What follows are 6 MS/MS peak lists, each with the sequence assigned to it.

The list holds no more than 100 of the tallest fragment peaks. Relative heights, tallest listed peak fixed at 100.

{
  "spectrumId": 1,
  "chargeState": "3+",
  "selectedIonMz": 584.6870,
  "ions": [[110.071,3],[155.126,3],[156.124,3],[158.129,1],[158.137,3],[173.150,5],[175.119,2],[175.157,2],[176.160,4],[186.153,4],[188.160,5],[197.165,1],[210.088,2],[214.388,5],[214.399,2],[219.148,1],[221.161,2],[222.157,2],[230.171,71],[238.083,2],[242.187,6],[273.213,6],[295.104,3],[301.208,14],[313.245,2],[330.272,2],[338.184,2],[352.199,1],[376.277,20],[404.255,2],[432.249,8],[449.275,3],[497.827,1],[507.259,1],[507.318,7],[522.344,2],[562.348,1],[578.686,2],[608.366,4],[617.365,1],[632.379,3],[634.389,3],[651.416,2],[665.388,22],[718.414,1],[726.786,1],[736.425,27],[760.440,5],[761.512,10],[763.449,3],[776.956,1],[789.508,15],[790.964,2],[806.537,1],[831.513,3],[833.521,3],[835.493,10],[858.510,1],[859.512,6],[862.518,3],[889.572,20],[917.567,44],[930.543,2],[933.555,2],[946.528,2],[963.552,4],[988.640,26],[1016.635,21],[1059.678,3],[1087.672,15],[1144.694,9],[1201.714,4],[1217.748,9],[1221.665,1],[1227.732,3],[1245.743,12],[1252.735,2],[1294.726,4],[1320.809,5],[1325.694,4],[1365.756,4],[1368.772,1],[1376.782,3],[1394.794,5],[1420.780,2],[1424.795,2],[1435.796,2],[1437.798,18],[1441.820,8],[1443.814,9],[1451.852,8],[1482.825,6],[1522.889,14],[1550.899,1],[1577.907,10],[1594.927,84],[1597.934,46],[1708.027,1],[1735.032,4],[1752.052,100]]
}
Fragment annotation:
| m/z | ion |
|---|---|
| 230.171 | cleaved tag |
| 273.213 | a1 |
| 301.208 | b1 |
| 376.277 | y1 |
| 404.255 | a2 |
| 432.249 | b2 |
| 507.318 | y2 |
| 578.686 | prec-H2O+++ |
| 608.366 | y3 |
| 617.365 | int. MK[+229.1629]Q |
| 665.388 | y4 |
| 718.414 | y5-H2O |
| 736.425 | y5 |
| 761.512 | a3 |
| 789.508 | b3 |
| 835.493 | y6 |
| 889.572 | a4 |
| 917.567 | b4 |
| 946.528 | y7-NH3 |
| 963.552 | y7 |
| 988.640 | a5 |
| 1016.635 | b5 |
| 1059.678 | a6 |
| 1087.672 | b6 |
| 1144.694 | b7 |
| 1217.748 | a8 |
| 1227.732 | b8-H2O |
| 1245.743 | b8 |
| 1320.809 | y8 |
| 1376.782 | b9 |
| 1451.852 | y9 |
| 1752.052 | prec |
Potential peptides:
#1 [+229.1629]-AMK[+229.1629]QVAGTMK[+229.1629] (very strong)
Error: -0.8 ppm
Intensity explained: 59%
Protein match: ATP synthase F(1) complex subunit alpha, mitochondrial (ATP5F1A, P25705)

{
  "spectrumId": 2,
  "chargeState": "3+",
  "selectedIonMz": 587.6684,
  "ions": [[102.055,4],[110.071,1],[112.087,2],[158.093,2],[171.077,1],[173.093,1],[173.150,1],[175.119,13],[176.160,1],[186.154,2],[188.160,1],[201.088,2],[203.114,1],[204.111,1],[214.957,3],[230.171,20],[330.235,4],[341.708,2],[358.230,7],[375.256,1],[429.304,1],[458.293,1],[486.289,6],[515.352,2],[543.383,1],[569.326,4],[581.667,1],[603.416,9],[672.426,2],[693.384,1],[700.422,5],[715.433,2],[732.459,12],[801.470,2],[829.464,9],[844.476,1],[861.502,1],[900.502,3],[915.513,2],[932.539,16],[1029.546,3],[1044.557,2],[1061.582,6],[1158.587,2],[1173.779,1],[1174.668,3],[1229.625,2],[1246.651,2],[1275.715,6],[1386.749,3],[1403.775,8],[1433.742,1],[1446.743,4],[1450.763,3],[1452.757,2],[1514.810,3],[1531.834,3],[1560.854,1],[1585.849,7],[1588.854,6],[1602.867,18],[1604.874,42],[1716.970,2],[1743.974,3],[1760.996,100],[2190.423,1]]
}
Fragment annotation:
| m/z | ion |
|---|---|
| 102.055 | immonium E |
| 112.087 | immonium R-NH3 |
| 158.093 | y1-NH3 |
| 175.119 | y1 |
| 230.171 | cleaved tag |
| 330.235 | a1 |
| 358.230 | b1 |
| 458.293 | a2 |
| 486.289 | b2 |
| 515.352 | y2-NH3 |
| 569.326 | b3-H2O |
| 581.667 | prec-H2O+++ |
| 603.416 | y3 |
| 672.426 | a4 |
| 693.384 | y10-H2O++ |
| 700.422 | b4 |
| 715.433 | y4-NH3 |
| 732.459 | y4 |
| 801.470 | a5 |
| 829.464 | b5 |
| 844.476 | y5-NH3 |
| 861.502 | y5 |
| 900.502 | b6 |
| 915.513 | y6-NH3 |
| 932.539 | y6 |
| 1029.546 | b7 |
| 1044.557 | y7-NH3 |
| 1061.582 | y7 |
| 1158.587 | b8 |
| 1174.668 | y8 |
| 1229.625 | b9 |
| 1275.715 | y9 |
| 1386.749 | y10-NH3 |
| 1403.775 | y10 |
| 1760.996 | prec |
Potential peptides:
#1 [+229.1629]-QQTLEAEEAK[+229.1629]R (very strong)
Error: -0.0 ppm
Intensity explained: 69%
Protein match: Drebrin (DBN1, Q16643)

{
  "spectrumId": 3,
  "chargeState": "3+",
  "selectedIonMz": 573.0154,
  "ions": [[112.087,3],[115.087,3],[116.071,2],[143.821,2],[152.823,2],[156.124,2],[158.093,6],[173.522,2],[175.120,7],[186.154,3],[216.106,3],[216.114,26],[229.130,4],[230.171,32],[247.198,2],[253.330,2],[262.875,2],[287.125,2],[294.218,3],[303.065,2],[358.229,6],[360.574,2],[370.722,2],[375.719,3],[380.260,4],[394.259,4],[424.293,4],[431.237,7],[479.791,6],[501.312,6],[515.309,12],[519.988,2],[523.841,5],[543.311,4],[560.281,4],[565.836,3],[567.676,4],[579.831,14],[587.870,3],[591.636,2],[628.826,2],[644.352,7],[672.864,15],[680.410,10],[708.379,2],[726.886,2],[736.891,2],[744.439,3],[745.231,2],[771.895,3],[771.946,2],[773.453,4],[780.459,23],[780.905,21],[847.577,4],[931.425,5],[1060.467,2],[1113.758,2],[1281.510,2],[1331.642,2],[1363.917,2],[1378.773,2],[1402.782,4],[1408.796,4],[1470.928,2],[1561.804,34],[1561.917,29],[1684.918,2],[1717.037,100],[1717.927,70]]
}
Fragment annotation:
| m/z | ion |
|---|---|
| 230.171 | cleaved tag |
| 358.229 | b1 |
| 424.293 | y4++ |
| 515.309 | a3 |
| 523.841 | y6++ |
| 543.311 | b3 |
| 587.870 | y7++ |
| 680.410 | y9++ |
| 847.577 | y4 |
| 1717.037 | prec |
Potential peptides:
#1 [+229.1629]-QGQQQAGGK[+229.1629]K[+229.1629] (strong)
Error: -0.4 ppm
Intensity explained: 31%
Protein match: Heterogeneous nuclear ribonucleoprotein U (HNRNPU, Q00839)

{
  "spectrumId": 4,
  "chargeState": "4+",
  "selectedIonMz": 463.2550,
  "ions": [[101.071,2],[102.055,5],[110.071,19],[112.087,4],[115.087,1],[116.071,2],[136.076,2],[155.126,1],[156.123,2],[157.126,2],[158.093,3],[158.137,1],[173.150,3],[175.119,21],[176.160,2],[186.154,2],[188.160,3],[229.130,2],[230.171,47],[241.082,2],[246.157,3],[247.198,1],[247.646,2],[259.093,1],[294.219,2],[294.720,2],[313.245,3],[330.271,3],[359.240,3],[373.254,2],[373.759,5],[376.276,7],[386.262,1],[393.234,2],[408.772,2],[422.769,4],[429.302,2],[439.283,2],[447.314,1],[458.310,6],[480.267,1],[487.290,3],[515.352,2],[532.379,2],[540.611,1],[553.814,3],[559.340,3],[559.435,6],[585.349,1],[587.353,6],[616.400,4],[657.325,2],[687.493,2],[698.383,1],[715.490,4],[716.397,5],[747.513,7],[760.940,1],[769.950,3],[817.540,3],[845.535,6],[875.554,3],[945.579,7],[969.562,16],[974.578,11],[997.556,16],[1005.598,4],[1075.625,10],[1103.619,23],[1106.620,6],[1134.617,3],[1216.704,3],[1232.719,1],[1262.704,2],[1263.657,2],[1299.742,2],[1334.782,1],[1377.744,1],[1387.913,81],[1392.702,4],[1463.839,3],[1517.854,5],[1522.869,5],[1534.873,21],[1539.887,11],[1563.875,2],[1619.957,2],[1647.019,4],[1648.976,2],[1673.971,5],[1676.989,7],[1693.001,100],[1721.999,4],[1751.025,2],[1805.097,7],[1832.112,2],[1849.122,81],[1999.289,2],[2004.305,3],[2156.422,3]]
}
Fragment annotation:
| m/z | ion |
|---|---|
| 102.055 | immonium E |
| 110.071 | immonium H |
| 112.087 | immonium R-NH3 |
| 136.076 | immonium Y |
| 158.093 | y1-NH3 |
| 175.119 | y1 |
| 229.130 | y2-NH3 |
| 230.171 | cleaved tag |
| 246.157 | y2 |
| 359.240 | y3 |
| 393.234 | b1 |
| 458.310 | y4 |
| 480.267 | b2 |
| 587.353 | y5 |
| 698.383 | y6-H2O |
| 716.397 | y6 |
| 969.562 | a4 |
| 997.556 | b4 |
| 1106.620 | a5 |
| 1134.617 | b5 |
| 1263.657 | b6 |
| 1392.702 | b7 |
Potential peptides:
#1 [+229.1629]-YSC[+57.0215]K[+229.1629]HEEVIAR (strong)
Error: -0.7 ppm
Intensity explained: 25%
Protein match: Peptide-N(4)-(N-acetyl-beta-glucosaminyl)asparagine amidase (NGLY1, Q96IV0)

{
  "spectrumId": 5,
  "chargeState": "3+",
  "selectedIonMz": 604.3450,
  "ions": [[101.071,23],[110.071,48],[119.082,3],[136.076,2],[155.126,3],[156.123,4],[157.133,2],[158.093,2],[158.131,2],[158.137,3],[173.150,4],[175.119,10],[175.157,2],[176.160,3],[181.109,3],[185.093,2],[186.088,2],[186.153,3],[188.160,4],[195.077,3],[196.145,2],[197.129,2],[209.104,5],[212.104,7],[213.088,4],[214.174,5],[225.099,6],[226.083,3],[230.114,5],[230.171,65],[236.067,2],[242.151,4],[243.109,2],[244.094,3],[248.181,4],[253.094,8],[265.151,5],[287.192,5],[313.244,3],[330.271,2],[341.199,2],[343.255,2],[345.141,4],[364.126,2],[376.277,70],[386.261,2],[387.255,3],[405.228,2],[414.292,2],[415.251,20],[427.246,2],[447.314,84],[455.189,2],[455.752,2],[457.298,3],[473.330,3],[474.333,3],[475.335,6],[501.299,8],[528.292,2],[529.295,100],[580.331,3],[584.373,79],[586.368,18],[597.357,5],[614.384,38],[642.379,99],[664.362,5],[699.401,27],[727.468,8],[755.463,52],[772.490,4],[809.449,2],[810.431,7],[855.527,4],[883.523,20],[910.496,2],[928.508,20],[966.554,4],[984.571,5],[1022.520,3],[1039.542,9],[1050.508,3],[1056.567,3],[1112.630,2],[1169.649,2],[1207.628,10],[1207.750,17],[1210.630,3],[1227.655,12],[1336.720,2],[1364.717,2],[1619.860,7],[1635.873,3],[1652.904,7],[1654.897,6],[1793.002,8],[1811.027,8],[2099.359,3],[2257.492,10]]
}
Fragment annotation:
| m/z | ion |
|---|---|
| 101.071 | immonium Q |
| 110.071 | immonium H |
| 181.109 | int. HA-CO |
| 209.104 | int. HA |
| 212.104 | int. QT-H2O |
| 225.099 | int. DH-CO |
| 230.114 | int. QT |
| 230.171 | cleaved tag |
| 242.151 | int. LQ |
| 243.109 | int. QN |
| 244.094 | int. QD |
| 253.094 | int. DH |
| 287.192 | b1 |
| 341.199 | y4-H2O++ |
| 345.141 | int. TQD |
| 376.277 | y1 |
| 387.255 | a2 |
| 405.228 | y5-H2O++ |
| 415.251 | b2 |
| 447.314 | y2 |
| 455.752 | y6-H2O++ |
| 501.299 | a3 |
| 529.295 | b3 |
| 584.373 | y3 |
| 614.384 | a4 |
| 642.379 | b4 |
| 699.401 | y4 |
| 727.468 | a5 |
| 755.463 | b5 |
| 809.449 | y5-H2O |
| 810.431 | y5-NH3 |
| 855.527 | a6 |
| 883.523 | b6 |
| 910.496 | y6-H2O |
| 928.508 | y6 |
| 966.554 | b7-H2O |
| 984.571 | b7 |
| 1039.542 | y7-NH3 |
| 1056.567 | y7 |
| 1112.630 | b8 |
| 1169.649 | y8 |
| 1210.630 | b9-NH3 |
| 1227.655 | b9 |
| 1336.720 | a10 |
| 1364.717 | b10 |
| 1811.027 | prec |
Potential peptides:
#1 [+229.1629]-GQNLLQTQDHAK[+229.1629] (very strong)
Error: +1.6 ppm
Intensity explained: 80%
Protein match: Proliferation marker protein Ki-67 (MKI67, P46013)

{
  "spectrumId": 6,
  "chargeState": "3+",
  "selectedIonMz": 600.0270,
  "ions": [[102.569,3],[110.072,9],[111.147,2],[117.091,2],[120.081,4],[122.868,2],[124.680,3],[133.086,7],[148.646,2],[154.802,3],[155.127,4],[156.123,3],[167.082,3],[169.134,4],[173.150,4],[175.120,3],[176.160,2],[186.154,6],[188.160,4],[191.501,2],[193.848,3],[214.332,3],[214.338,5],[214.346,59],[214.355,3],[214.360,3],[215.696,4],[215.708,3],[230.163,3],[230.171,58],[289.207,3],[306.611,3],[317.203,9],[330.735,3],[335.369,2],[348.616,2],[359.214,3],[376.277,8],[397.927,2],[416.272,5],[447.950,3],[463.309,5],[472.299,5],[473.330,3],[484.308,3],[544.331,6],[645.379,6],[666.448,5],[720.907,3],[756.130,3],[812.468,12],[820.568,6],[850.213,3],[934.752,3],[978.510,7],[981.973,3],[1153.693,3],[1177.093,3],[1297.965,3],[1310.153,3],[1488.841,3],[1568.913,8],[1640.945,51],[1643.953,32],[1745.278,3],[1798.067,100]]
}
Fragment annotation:
| m/z | ion |
|---|---|
| 120.081 | immonium F |
| 230.171 | cleaved tag |
| 289.207 | a1 |
| 317.203 | b1 |
| 376.277 | y1 |
| 416.272 | b2 |
| 463.309 | y2 |
| 544.331 | b3 |
| 645.379 | b4 |
| 820.568 | y3 |
| 978.510 | b7 |
| 1153.693 | y6 |
| 1798.067 | prec |
Potential peptides:
#1 [+229.1629]-SVQTFADK[+229.1629]SK[+229.1629] (strong)
Error: -0.7 ppm
Intensity explained: 41%
Protein match: F-actin-capping protein subunit beta (CAPZB, P47756)

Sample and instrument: The sample is from Homo sapiens. Digestion protease: trypsin. Which instrument? Q Exactive HF-X. Processing: isotope clusters collapsed and converted to charge 1; other peaks left as measured.